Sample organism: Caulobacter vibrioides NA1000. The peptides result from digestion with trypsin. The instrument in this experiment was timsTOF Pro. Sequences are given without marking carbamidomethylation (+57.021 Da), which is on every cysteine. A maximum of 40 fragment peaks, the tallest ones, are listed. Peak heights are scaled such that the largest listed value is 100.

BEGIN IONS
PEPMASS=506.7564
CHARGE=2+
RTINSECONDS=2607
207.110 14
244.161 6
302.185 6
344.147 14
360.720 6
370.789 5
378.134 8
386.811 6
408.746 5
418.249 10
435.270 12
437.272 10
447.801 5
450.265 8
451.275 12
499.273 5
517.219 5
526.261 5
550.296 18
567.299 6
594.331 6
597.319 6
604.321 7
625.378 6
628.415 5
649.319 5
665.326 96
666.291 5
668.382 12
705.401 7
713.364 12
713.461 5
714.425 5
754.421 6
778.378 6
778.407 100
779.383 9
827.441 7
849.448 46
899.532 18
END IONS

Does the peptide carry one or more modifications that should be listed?
No, none.

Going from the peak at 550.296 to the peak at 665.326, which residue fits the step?
Here the gap is 115.030, a match for aspartate (D) with its residue mass of 115.027.

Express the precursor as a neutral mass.
Applying (m/z − 1.00728) × 2 yields 1011.498 Da.

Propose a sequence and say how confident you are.
- YALDDFLR, probability 99%

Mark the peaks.
207.110: a2
344.147: LDD internal
418.249: y3-NH3
435.270: y3
550.296: y4
665.326: y5
778.407: y6
849.448: y7

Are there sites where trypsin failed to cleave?
It has none.

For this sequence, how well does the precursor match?
Calculated m/z 506.7585 implies an error of -4.2 ppm.

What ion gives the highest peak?
The annotation at m/z 778.407 is y6, which stands for the last 6 residues (LDDFLR), charge 1+.

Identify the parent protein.
PAS-containing EAL phosphodiesterase (CCNA_01140, A0A0H3C782), residues 245 to 252.